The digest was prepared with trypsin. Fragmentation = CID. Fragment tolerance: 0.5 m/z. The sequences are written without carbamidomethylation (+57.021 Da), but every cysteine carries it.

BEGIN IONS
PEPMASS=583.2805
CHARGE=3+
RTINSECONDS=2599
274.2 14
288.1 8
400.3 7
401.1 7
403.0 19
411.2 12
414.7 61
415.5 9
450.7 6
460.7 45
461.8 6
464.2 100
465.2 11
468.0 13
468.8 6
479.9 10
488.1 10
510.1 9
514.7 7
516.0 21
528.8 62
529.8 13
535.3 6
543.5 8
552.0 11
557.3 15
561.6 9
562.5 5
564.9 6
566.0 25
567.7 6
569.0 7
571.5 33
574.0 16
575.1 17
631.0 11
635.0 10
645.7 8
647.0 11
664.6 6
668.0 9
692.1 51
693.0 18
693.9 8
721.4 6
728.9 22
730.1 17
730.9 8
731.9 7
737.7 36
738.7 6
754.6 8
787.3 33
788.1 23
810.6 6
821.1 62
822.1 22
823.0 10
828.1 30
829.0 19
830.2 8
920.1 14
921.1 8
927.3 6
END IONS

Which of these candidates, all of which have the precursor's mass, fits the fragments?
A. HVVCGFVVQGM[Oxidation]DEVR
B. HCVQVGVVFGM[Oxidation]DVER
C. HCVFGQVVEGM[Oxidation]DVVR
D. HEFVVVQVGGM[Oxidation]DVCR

Best fit: C
A count of matched b and y ions gives 5 for A, 3 for B, 20 for C and 4 for D.

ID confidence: very strong, 99%
Ion assignments: 411.2 (y7++) | 414.7 (b7++) | 460.7 (y8++) | 464.2 (b8++) | 488.1 (y4) | 510.1 (y9++) | 516.0 (a4) | 528.8 (b9++) | 557.3 (b10++) | 574.0 (y10++) | 631.0 (b11++) | 635.0 (y5) | 692.1 (y6) | 693.0 (y6 M+1) | 737.7 (b13++) | 787.3 (b14++) | 821.1 (y7) | 822.1 (y7 M+1) | 828.1 (b7) | 829.0 (b7 M+1) | 920.1 (y8) | 921.1 (y8 M+1) | 927.3 (b8)